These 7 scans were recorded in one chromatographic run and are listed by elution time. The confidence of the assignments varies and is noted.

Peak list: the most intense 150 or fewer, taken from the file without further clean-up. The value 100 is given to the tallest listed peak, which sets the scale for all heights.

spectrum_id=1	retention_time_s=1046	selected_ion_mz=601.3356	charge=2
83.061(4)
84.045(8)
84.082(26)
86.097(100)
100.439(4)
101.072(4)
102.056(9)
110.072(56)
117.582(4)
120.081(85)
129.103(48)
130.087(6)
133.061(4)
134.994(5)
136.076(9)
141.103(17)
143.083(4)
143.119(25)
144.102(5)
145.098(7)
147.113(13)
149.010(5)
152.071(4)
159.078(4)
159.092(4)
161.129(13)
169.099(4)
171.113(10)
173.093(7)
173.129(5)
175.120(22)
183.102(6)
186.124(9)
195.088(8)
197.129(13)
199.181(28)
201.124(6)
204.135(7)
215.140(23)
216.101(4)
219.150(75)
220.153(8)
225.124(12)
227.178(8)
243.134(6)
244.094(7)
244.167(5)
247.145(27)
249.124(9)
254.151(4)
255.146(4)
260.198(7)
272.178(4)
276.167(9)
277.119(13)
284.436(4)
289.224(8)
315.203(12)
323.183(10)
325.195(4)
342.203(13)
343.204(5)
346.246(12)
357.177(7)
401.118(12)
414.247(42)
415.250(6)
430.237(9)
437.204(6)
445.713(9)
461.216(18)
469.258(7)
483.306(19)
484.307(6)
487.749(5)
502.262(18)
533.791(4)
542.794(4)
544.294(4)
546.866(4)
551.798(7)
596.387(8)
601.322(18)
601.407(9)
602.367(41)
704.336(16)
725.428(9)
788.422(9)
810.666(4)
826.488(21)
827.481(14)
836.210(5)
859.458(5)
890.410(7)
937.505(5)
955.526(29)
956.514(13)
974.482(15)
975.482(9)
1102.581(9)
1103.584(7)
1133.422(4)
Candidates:
  VFETEIHGK[+14.0157]K - very likely
Calculated monoisotopic mass: 1200.6503 Da
Organism: Kuenenia stuttgartiensis
Order taken from the database: none
Explained peaks: 147.113 y1, 289.224 y2, 346.246 y3, 483.306 y4, 596.387 y5, 725.428 y6, 826.488 y7, 955.526 y8, 1102.581 y9, 551.798 y9++, 247.145 b2, 129.103 y1-H2O, 130.087 y1-NH3, 937.505 y8-H2O, 469.258 y8-H2O++, 542.794 y9-H2O++, 219.150 a2, 195.088 int HG, 215.140 int EI-CO, 225.124 int EI-H2O, 243.134 int EI, 249.124 int FE-CO, 277.119 int FE, 84.045 immonium E-H2O, 84.082 immonium K-NH3, 86.097 immonium L/I, 102.056 immonium E, 110.072 immonium H, 120.081 immonium F, 220.153 a2 iso1, 484.307 y4 iso1, 1103.584 y9 iso1

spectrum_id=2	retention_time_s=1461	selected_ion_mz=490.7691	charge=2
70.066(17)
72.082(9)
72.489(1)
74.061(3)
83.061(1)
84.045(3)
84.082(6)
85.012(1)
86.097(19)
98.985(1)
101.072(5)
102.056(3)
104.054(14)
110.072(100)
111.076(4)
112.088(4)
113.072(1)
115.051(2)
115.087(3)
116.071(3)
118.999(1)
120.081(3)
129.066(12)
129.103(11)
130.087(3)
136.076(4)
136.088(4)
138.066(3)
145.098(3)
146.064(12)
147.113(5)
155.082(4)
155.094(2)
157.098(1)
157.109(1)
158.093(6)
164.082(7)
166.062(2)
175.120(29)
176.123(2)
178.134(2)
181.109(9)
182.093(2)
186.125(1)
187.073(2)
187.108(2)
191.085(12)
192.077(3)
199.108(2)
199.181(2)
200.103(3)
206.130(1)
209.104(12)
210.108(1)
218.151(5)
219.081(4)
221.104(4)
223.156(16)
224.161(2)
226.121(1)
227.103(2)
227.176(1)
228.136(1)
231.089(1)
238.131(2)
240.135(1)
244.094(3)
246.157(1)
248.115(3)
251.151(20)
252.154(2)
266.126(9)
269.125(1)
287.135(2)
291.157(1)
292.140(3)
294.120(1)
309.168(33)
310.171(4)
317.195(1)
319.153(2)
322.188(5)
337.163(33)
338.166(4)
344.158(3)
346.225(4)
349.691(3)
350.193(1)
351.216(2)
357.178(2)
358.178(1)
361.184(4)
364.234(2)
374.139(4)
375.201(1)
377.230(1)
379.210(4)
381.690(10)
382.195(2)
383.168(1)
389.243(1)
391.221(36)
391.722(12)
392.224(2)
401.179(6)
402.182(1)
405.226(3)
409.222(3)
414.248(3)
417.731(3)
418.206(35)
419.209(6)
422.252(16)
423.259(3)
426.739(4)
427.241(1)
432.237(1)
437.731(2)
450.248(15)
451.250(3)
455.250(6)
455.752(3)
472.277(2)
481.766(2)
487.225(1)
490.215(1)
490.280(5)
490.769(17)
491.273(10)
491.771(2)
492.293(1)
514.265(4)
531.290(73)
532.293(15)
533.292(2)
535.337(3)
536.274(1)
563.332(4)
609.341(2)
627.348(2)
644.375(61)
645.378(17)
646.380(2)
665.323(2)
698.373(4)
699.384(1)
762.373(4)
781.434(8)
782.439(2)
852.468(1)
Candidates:
  AGAHLLGGER - near certain
Calculated monoisotopic mass: 979.5199 Da
Organism: Kuenenia stuttgartiensis
Order taken from the database: G8-E9
Explained peaks: 175.120 y1, 361.184 y3, 418.206 y4, 531.290 y5, 644.375 y6, 781.434 y7, 391.221 y7++, 852.468 y8, 426.739 y8++, 455.250 y9++, 129.066 b2, 200.103 b3, 337.163 b4, 450.248 b5, 563.332 b6, 157.109 y1-H2O, 158.093 y1-NH3, 287.135 y2-NH3, 344.158 y3-NH3, 401.179 y4-NH3, 514.265 y5-NH3, 627.348 y6-NH3, 417.731 y8-H2O++, 182.093 b3-H2O, 319.153 b4-H2O, 432.237 b5-H2O, 101.072 a2, 309.168 a4, 422.252 a5, 535.337 a6, 481.766 precursor-H2O++, 490.769 precursor++, 115.051 int GG, 181.109 int AH-CO, 187.073 int GE, 199.181 int LL-CO, 209.104 int AH, 223.156 int HL-CO, 227.176 int LL, 228.136 int LGG, 244.094 int GGE, 251.151 int HL, 266.126 int GAH, 322.188 int AHL, 357.178 int LGGE, 364.234 int HLL, 379.210 int GAHL, 84.045 immonium E-H2O, 86.097 immonium L/I, 102.056 immonium E, 110.072 immonium H, 112.088 immonium R-NH3, 111.076 immonium H iso1, 176.123 y1 iso1, 210.108 int AH iso1, 224.161 int HL-CO iso1, 252.154 int HL iso1, 310.171 a4 iso1, 338.166 b4 iso1, 358.178 int LGGE iso1, 391.722 y7++ iso1, 392.224 y7++ iso2, 402.182 y4-NH3 iso1, 419.209 y4 iso1, 423.259 a5 iso1, 427.241 y8++ iso1, 451.250 b5 iso1, 455.752 y9++ iso1, 491.273 precursor++ iso1, 491.771 precursor++ iso2, 532.293 y5 iso1, 533.292 y5 iso2, 645.378 y6 iso1, 646.380 y6 iso2, 782.439 y7 iso1

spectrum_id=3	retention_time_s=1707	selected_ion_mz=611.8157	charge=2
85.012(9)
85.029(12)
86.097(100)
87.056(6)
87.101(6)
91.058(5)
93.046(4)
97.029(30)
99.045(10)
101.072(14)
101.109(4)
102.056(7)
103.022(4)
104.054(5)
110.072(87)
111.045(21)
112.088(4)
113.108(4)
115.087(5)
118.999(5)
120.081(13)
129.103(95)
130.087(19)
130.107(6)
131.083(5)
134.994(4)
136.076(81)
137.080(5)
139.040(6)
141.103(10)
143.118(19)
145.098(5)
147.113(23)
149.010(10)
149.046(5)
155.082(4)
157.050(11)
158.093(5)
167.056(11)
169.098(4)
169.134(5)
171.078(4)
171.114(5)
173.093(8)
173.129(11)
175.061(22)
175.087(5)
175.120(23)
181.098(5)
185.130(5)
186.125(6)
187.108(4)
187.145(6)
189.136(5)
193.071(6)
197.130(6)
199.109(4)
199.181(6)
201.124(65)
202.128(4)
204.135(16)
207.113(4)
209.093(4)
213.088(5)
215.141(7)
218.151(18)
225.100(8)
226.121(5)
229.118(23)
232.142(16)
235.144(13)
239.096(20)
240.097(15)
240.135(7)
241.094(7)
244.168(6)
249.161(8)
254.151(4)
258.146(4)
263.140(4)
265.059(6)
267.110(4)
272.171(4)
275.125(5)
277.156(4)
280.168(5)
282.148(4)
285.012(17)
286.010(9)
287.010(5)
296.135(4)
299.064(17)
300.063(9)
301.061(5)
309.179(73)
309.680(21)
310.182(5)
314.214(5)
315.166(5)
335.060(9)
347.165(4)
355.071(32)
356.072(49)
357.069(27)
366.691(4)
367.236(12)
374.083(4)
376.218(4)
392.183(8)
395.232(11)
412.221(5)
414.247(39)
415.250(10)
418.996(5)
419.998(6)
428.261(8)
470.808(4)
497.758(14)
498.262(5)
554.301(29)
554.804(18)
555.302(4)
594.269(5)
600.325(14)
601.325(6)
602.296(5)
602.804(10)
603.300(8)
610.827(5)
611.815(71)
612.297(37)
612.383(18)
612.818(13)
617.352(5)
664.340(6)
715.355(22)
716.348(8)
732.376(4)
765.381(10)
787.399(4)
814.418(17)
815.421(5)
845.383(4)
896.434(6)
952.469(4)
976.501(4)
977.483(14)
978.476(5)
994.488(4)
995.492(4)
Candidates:
  DIYVDSANR[+14.0157]R - very likely
Calculated monoisotopic mass: 1221.6102 Da
Organism: Kuenenia stuttgartiensis
Order taken from the database: S6-R9
Explained peaks: 175.120 y1, 617.352 y5, 309.179 y5++, 732.376 y6, 366.691 y6++, 497.758 y8++, 554.301 y9++, 229.118 b2, 392.183 b3, 158.093 y1-NH3, 600.325 y5-NH3, 715.355 y6-NH3, 814.418 y7-NH3, 976.501 y8-H2O, 977.483 y8-NH3, 201.124 a2, 602.804 precursor-H2O++, 611.815 precursor++, 86.097 immonium L/I, 87.056 immonium N, 112.088 immonium R-NH3, 136.076 immonium Y, 87.101 immonium L/I iso1, 137.080 immonium Y iso1, 202.128 a2 iso1, 309.680 y5++ iso1, 310.182 y5++ iso2, 498.262 y8++ iso1, 554.804 y9++ iso1, 555.302 y9++ iso2, 601.325 y5-NH3 iso1, 603.300 precursor-H2O++ iso1, 815.421 y7-NH3 iso1

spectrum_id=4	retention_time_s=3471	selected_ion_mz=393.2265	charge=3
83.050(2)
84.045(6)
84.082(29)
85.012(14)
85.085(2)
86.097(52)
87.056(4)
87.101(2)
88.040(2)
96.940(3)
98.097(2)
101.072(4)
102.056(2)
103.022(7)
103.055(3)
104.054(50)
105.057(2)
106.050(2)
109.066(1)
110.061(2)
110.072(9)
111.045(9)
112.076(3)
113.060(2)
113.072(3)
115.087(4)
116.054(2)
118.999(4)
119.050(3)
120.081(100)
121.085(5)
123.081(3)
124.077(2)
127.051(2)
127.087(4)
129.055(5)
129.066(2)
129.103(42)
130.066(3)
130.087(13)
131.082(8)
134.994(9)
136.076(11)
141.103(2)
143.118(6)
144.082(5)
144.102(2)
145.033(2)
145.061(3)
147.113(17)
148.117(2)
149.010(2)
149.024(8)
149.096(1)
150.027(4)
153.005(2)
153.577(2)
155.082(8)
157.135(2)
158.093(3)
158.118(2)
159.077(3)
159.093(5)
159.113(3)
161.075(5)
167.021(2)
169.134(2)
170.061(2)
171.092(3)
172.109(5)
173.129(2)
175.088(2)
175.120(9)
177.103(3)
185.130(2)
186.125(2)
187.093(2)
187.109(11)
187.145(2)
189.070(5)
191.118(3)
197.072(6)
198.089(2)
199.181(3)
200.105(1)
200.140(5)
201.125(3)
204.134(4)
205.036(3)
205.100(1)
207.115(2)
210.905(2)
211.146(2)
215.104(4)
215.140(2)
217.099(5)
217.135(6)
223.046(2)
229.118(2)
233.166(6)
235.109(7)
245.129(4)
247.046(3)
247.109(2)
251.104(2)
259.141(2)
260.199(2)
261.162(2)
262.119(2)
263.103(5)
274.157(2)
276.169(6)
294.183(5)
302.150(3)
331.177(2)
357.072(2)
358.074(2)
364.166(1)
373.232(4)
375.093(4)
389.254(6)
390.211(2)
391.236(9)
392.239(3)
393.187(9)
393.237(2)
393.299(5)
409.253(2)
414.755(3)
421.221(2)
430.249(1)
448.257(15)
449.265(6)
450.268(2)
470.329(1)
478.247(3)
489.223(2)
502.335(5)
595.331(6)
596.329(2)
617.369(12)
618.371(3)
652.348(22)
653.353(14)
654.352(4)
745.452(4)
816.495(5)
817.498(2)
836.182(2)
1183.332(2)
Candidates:
  FDVAKDIISR[+14.0157] - toss-up
Explained peaks: 276.169 y2, 389.254 y3, 502.335 y4, 617.369 y5, 745.452 y6, 373.232 y6++, 816.495 y7, 263.103 b2, 172.109 y1-NH3, 259.141 y2-NH3, 186.125 y3-H2O++, 235.109 a2, 84.082 immonium K-NH3, 86.097 immonium L/I, 88.040 immonium D, 120.081 immonium F, 85.085 immonium K-NH3 iso1, 87.101 immonium L/I iso1, 121.085 immonium F iso1, 618.371 y5 iso1, 817.498 y7 iso1

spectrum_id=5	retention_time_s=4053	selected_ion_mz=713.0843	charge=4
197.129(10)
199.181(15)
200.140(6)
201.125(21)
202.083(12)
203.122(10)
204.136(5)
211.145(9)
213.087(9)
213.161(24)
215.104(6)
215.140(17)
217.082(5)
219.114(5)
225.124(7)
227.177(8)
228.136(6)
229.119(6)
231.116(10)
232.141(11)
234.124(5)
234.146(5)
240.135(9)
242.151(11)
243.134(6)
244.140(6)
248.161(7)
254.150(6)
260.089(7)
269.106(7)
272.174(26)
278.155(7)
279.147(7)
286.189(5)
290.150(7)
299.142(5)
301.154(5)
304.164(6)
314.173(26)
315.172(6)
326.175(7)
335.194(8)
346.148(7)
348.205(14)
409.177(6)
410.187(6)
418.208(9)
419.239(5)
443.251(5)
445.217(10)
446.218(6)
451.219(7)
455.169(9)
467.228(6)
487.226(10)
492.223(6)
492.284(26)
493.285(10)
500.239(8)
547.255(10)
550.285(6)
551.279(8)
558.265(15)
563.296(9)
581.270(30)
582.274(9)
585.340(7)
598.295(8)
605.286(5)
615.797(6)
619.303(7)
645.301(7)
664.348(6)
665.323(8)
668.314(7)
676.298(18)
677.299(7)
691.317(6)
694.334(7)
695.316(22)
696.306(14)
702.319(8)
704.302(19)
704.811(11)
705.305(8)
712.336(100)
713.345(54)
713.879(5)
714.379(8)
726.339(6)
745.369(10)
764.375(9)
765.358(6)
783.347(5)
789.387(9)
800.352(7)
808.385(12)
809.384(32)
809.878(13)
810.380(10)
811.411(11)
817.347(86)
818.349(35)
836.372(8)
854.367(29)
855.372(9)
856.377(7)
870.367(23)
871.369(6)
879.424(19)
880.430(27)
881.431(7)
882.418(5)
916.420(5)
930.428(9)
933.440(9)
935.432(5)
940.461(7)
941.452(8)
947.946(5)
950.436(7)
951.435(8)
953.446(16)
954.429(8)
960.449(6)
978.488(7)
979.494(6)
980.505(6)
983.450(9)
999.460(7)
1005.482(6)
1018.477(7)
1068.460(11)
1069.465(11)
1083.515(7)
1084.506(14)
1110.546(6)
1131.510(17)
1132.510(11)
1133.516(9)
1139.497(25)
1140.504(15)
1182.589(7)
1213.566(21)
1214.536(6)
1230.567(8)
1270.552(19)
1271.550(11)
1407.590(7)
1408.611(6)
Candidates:
  SRQDASGDLSNVPIHMADVGTDNYER picked at isotope +2 - near certain
Calculated monoisotopic mass: 2846.2889 Da
Order taken from the database: S1-D4, S10-N11, P13-I14, G20-T21, E25-R26
Explained peaks: 304.164 y2, 467.228 y3, 581.270 y4, 696.306 y5, 854.367 y7, 953.446 y8, 1068.460 y9, 1139.497 y10, 1270.552 y11, 1407.590 y12, 704.302 y12++, 809.384 y14++, 487.226 b4, 558.265 b5, 645.301 b6, 702.319 b7, 817.347 b8, 409.177 b8++, 930.428 b9, 1131.510 b11, 1230.567 b12, 615.797 b12++, 789.387 b15++, 947.946 b18++, 665.323 b19+++, 836.372 y7-H2O, 935.432 y8-H2O, 800.352 y14-H2O++, 950.436 y17-H2O++, 999.460 b10-H2O, 500.239 b10-H2O++, 1213.566 b12-NH3, 260.089 int SGD, 301.154 int SNV, 348.205 int PIH, 455.169 int HMAD, 550.285 int PIHMA, 582.274 y4 iso1, 818.349 b8 iso1, 855.372 y7 iso1, 856.377 y7 iso2, 1069.465 y9 iso1, 1132.510 b11 iso1, 1133.516 b11 iso2, 1140.504 y10 iso1, 1271.550 y11 iso1

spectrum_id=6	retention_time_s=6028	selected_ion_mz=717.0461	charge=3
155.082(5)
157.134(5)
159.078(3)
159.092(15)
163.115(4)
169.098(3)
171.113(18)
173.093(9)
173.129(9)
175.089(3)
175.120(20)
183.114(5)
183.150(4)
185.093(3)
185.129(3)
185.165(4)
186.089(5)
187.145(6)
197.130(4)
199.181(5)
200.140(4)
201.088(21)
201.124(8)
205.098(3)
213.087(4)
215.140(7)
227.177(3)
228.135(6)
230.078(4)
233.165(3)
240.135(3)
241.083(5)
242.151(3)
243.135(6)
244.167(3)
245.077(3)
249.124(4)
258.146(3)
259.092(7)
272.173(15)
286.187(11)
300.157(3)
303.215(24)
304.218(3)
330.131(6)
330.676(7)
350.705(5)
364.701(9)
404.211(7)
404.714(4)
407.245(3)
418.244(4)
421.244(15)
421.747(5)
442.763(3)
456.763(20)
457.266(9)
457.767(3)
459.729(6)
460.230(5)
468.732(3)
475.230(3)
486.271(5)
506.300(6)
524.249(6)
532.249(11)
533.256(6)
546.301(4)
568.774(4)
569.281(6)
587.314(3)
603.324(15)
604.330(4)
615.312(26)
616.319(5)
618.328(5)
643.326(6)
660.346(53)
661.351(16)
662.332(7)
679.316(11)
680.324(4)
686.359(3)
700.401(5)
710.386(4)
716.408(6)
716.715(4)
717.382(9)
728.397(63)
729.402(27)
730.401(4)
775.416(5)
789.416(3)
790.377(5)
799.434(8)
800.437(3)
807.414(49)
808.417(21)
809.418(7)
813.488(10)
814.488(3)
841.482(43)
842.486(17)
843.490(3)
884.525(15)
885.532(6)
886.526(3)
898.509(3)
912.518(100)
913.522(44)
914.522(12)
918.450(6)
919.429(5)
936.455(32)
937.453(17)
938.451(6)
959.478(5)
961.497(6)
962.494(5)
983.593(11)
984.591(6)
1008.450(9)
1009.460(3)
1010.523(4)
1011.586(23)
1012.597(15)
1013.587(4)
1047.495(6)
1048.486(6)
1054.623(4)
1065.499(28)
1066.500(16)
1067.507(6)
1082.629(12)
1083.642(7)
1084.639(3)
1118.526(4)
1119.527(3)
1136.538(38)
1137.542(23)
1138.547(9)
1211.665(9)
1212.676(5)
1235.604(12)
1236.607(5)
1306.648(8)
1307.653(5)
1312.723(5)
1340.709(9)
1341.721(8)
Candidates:
  SRLEELIAVAEEFGGQDRK picked at isotope +2 - near certain
Calculated monoisotopic mass: 2146.1018 Da
Organism: Kuenenia stuttgartiensis
Order taken from the database: S1-E4, R18-K19
Explained peaks: 303.215 y2, 418.244 y3, 546.301 y4, 603.324 y5, 660.346 y6, 330.676 y6++, 807.414 y7, 404.211 y7++, 936.455 y8, 468.732 y8++, 1065.499 y9, 1136.538 y10, 568.774 y10++, 1235.604 y11, 1306.648 y12, 486.271 b4, 615.312 b5, 728.397 b6, 364.701 b6++, 841.482 b7, 421.244 b7++, 912.518 b8, 456.763 b8++, 1011.586 b9, 506.300 b9++, 1082.629 b10, 1211.665 b11, 1340.709 b12, 286.187 y2-NH3, 918.450 y8-H2O, 919.429 y8-NH3, 459.729 y8-H2O++, 1047.495 y9-H2O, 524.249 y9-H2O++, 1118.526 y10-H2O, 710.386 b6-H2O, 587.314 a5, 700.401 a6, 813.488 a7, 884.525 a8, 983.593 a9, 1054.623 a10, 1312.723 a12, 157.134 int IA-CO, 171.113 int AV, 173.093 int AE-CO, 185.129 int IA, 186.089 int GQ, 199.181 int LI-CO, 201.088 int AE, 205.098 int FG, 215.140 int LE-CO, 227.177 int LI, 241.083 int EE-H2O, 242.151 int AVA, 243.135 int LE, 259.092 int EE, 300.157 int VAE, 330.131 int AEE, 304.218 y2 iso1, 404.714 y7++ iso1, 421.747 b7++ iso1, 457.266 b8++ iso1, 457.767 b8++ iso2, 460.230 y8-H2O++ iso1, 569.281 y10++ iso1, 604.330 y5 iso1, 616.319 b5 iso1, 661.351 y6 iso1, 729.402 b6 iso1, 730.401 b6 iso2, 808.417 y7 iso1, 809.418 y7 iso2, 814.488 a7 iso1, 842.486 b7 iso1, 843.490 b7 iso2, 885.532 a8 iso1, 913.522 b8 iso1, 914.522 b8 iso2, 937.453 y8 iso1, 938.451 y8 iso2, 984.591 a9 iso1, 1012.597 b9 iso1, 1066.500 y9 iso1, 1067.507 y9 iso2, 1083.642 b10 iso1, 1084.639 b10 iso2, 1119.527 y10-H2O iso1, 1137.542 y10 iso1, 1138.547 y10 iso2, 1212.676 b11 iso1, 1236.607 y11 iso1, 1307.653 y12 iso1, 1341.721 b12 iso1

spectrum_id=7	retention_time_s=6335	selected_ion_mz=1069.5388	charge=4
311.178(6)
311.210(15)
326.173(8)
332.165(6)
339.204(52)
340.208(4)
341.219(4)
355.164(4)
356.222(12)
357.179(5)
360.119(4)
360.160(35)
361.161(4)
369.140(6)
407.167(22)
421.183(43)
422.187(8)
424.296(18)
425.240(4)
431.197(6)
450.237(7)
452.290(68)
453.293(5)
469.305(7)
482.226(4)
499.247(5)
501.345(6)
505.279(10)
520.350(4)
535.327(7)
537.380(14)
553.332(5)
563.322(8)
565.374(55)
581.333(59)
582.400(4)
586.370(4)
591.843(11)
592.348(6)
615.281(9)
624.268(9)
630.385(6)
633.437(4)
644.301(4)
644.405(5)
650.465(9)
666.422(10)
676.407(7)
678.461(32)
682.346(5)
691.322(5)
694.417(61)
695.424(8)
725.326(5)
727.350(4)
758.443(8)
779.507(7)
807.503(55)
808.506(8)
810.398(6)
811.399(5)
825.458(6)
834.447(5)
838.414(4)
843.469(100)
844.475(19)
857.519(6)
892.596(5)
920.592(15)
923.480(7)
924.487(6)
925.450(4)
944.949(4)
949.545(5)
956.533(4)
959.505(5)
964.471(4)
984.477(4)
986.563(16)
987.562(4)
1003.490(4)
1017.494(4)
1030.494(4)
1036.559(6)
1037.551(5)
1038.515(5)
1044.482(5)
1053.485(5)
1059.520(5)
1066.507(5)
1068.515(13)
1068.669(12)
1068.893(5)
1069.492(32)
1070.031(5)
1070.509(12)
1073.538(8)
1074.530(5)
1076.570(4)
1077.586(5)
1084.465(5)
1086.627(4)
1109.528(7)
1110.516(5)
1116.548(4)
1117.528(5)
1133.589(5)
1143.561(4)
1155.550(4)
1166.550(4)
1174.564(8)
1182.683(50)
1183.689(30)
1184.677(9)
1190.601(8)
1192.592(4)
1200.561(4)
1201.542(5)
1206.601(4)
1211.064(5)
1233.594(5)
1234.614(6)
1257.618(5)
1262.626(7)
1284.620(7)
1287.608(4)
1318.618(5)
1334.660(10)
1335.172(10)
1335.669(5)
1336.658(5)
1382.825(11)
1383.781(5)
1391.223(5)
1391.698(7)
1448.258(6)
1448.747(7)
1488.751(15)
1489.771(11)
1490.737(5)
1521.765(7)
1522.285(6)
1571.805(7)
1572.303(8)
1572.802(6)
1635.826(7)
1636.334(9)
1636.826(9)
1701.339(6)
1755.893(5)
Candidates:
  IDMLSNAEEGATFLLTTSHTRDDAWDSLPVEVQEQLIK picked at isotope +2 - very likely
Calculated monoisotopic mass: 4272.0896 Da
Organism: Kuenenia stuttgartiensis
Order taken from the database: I1-M3, L4-E9, G10-A11, T12-L14, S18-L28, P29-V30, Q35-K38
Explained peaks: 501.345 y4, 630.385 y5, 758.443 y6, 857.519 y7, 986.563 y8, 1182.683 y10, 591.843 y10++, 1233.594 y21++, 1334.660 y23++, 1391.223 y24++, 1571.805 y27++, 1635.826 y29++, 360.160 b3, 984.477 y17-NH3++, 1755.893 y31-H2O++, 727.350 b7-H2O, 332.165 a3, 361.161 b3 iso1, 592.348 y10++ iso1, 987.562 y8 iso1, 1183.689 y10 iso1, 1335.172 y23++ iso1, 1335.669 y23++ iso2, 1572.303 y27++ iso1, 1572.802 y27++ iso2, 1636.334 y29++ iso1, 1636.826 y29++ iso2

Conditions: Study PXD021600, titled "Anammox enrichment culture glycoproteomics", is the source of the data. Species in the dataset: Candidatus Kuenenia stuttgartensis and Candidatus Brocadia sapporoensis. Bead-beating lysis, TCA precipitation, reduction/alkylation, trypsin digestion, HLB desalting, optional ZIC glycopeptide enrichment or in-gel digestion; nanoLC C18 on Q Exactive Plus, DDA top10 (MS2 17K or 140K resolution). Sample conditions: material: enrichment culture biomass. Digest: trypsin. Fragmentation was carried out by HCD.